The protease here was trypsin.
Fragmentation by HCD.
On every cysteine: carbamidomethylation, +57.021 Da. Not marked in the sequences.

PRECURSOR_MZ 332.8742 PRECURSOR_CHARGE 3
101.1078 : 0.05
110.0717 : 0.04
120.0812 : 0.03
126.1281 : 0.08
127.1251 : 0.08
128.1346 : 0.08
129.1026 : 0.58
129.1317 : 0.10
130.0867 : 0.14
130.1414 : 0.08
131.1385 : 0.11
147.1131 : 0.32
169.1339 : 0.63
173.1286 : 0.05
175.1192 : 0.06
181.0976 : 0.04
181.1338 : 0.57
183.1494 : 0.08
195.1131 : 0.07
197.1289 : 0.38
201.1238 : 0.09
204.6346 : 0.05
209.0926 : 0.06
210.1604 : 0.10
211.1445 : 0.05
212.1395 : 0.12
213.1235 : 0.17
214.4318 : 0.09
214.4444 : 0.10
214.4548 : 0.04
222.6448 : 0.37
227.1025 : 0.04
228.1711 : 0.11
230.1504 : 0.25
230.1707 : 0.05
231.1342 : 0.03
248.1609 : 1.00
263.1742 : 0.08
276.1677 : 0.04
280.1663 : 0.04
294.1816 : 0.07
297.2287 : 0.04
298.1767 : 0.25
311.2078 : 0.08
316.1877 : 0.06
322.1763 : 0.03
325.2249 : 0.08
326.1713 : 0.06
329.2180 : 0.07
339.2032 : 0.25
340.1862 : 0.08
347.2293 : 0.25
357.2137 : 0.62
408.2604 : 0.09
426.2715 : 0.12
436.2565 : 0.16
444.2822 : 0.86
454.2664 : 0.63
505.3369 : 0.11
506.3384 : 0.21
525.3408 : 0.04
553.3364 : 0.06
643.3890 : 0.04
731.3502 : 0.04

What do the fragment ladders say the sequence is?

Precursor at m/z 332.8742 and 3+, hence neutral mass 995.601 Da.

Beginning at water plus a proton (19.018), read the y ions from the C-terminus:
y1 147.1131: +128.0953 = K
y2 248.1609: +101.0478 = T
y3 347.2293: +99.0684 = V
y4 444.2822: +97.0529 = P
Last y -> MH+ (whole peptide): 552.33 = a gap, not read here

Reading the b ions from the N-terminus, with a proton (1.007) as the start:
b2 228.1711: +227.1638 = tentatively K + V, order unknown
b3 357.2137: +129.0426 = E
b4 454.2664: +97.0527 = P
b5 553.3364: +99.0700 = V

From these steps alone: [gap 227.1638]EPVPVTK.

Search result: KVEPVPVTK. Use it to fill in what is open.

227.1638: KV, 227.163 by calculation
Peptide mass: 995.602 Da (calculated).

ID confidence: secure, 99%
What each peak is:
248.1609: y2
444.2822: y4
169.1339: int PV-CO
454.2664: b4
357.2137: b3
129.1026: y1-H2O
197.1289: int PV
222.6448: y4++
147.1131: y1
230.1504: y2-H2O
339.2032: b3-H2O
298.1767: int PVT
347.2293: y3
436.2565: b4-H2O
130.0867: y1-NH3
426.2715: y4-H2O
228.1711: b2
210.1604: b2-H2O
201.1238: int VT
263.1742: y5-H2O++
340.1862: b3-NH3
329.2180: a3
294.1816: int PVP
326.1713: int VEP
209.0926: int EP-H2O
553.3364: b5
173.1286: int VT-CO
101.1078: a1
211.1445: b2-NH3
227.1025: int EP
280.1663: int PVT-H2O
525.3408: y5-H2O
231.1342: y2-NH3